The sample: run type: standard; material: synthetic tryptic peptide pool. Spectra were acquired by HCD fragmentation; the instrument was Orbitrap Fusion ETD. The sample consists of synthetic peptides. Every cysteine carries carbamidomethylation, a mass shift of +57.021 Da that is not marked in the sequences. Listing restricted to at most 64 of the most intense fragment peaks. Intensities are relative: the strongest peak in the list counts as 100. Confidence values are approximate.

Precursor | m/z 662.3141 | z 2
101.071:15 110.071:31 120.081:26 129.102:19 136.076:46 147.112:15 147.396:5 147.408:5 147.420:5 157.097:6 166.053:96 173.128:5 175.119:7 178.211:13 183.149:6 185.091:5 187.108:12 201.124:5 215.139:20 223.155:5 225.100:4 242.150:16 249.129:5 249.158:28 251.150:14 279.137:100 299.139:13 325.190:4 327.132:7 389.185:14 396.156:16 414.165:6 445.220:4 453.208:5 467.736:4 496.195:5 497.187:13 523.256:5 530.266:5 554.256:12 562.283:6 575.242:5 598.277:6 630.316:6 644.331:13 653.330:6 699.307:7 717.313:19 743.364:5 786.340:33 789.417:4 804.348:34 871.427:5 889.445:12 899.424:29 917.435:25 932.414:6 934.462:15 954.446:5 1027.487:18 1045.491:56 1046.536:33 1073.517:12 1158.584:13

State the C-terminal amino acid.
M, methionine.

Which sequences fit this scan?
LSHDTYSLQLM(ox) (confidence 99%)

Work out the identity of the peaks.
| m/z | ion |
|---|---|
| 166.05 | y1 |
| 279.14 | y2 |
| 871.43 | y7 |
| 201.12 | b2 |
| 453.21 | b4 |
| 554.26 | b5 |
| 717.31 | b6 |
| 804.35 | b7 |
| 917.44 | b8 |
| 1045.49 | b9 |
| 523.26 | b9(2+) |
| 1158.58 | b10 |
| 215.14 | y2-CH4SO |
| 389.19 | y3-H2O |
| 699.31 | b6-H2O |
| 786.34 | b7-H2O |
| 899.42 | b8-H2O |
| 1027.49 | b9-H2O |
| 173.13 | a2 |
| 889.45 | a8 |
| 630.32 | prec-CH4SO(2+) |
| 225.10 | internal SH |
| 242.15 | internal LQ |
| 101.07 | imm Q |
| 110.07 | imm H |
| 136.08 | imm Y |

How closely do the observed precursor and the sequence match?
Calc. m/z 662.3161, error -3.0 ppm.